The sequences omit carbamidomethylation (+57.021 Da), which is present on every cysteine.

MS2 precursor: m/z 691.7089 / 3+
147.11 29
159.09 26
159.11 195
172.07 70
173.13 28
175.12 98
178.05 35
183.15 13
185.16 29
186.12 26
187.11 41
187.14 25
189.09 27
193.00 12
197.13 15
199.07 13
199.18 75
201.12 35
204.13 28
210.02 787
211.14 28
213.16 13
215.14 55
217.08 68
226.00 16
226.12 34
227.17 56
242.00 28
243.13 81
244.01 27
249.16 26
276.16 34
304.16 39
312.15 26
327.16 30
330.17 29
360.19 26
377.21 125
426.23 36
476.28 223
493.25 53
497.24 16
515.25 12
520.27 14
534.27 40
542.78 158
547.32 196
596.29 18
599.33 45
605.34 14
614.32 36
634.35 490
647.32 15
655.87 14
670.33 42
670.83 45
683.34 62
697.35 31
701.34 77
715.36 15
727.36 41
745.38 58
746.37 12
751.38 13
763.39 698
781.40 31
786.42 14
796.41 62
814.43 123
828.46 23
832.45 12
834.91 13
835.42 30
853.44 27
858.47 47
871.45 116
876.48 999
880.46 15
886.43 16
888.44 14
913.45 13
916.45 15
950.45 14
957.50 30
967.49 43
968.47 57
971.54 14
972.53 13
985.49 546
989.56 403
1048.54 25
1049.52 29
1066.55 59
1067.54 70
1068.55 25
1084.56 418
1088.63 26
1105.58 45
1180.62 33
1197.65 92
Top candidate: VPTQSTSIGNVILESAVTTR (probable)
Modified residues: none
Molecular formula: C88H153N25O32
Error: -3.1 ppm
Intensity explained: 72%
Bonds covered: 16 of 19
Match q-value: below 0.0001
From protein: Terribly reduced optic lobes, isoform BD (trol, A0ACD4DAU3)
Organism: Drosophila melanogaster
Measured neutral mass: 2072.105 Da
Peaks accounted for: 172.07 = internal GN, 173.13 = internal SI-CO, 175.12 = y1+, 185.16 = internal VI-CO, 189.09 = internal ST, 197.13 = b2+, 199.07 = internal ES-H2O, 199.18 = internal IL-CO, 201.12 = internal SI, 213.16 = internal VI, 215.14 = internal LE-CO, 217.08 = internal ES, 227.17 = internal IL, 243.13 = internal LE, 276.16 = y2+, 312.15 = internal LES-H2O, 327.16 = internal PTQ, 330.17 = internal LES, 360.19 = y3-NH3+, 377.21 = y3+, 426.23 = b4+, 476.28 = y4+, 515.25 = internal PTQST, 547.32 = y5+, 614.32 = b6+, 634.35 = y6+, 683.34 = b7-H2O+, 701.34 = b7+, 745.38 = y7-H2O+, 746.37 = y7-NH3+, 763.39 = y7+, 796.41 = b8-H2O+, 814.43 = b8+, 853.44 = b9-H2O+, 858.47 = y8-H2O+, 871.45 = b9+, 876.48 = y8+, 957.50 = a10+, 967.49 = b10-H2O+, 968.47 = b10-NH3+, 971.54 = y9-H2O+, 972.53 = y9-NH3+, 985.49 = b10+, 989.56 = y9+, 1066.55 = b11-H2O+, 1067.54 = b11-NH3+, 1084.56 = b11+, 1088.63 = y10+, 1180.62 = b12-NH3+, 1197.65 = b12+

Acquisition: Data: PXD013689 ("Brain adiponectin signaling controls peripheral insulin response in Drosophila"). Taxon: Drosophila melanogaster. Sample details: material: whole larvae lysate; extract: anti-Myc immunoprecipitation. The protein sample was treated with trypsin for digestion. Acquired on Q Exactive.